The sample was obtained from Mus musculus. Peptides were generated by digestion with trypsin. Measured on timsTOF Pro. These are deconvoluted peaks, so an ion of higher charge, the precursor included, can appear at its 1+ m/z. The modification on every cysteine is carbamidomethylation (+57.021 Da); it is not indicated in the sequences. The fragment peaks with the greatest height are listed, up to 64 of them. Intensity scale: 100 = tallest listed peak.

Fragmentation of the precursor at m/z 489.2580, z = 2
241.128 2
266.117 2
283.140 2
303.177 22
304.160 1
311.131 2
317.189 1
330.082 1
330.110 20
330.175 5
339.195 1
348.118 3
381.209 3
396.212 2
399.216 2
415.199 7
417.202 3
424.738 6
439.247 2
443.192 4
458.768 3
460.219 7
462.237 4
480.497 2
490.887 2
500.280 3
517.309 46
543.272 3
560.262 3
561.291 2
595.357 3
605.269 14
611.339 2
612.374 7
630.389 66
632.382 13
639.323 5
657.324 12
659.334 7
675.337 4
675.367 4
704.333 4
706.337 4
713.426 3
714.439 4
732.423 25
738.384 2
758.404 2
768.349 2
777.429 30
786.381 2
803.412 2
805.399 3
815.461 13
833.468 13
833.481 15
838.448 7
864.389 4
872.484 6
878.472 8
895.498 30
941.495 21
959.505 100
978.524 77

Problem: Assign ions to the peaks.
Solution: y2 at 303.177, y3 at 517.309, y4 at 630.389, y5 at 777.429, y6^2+ at 424.738, b3 at 348.118, b5 at 675.337, y3-17 at 500.280, y5-64 at 713.426, b3-18 at 330.110, b4-18 at 443.192, b5-64 at 611.339, b5-18 at 657.324, b6-17 at 786.381

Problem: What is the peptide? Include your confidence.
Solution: EAM(+15.99)LK(+86.04)QR
Match confidence: very likely, 90%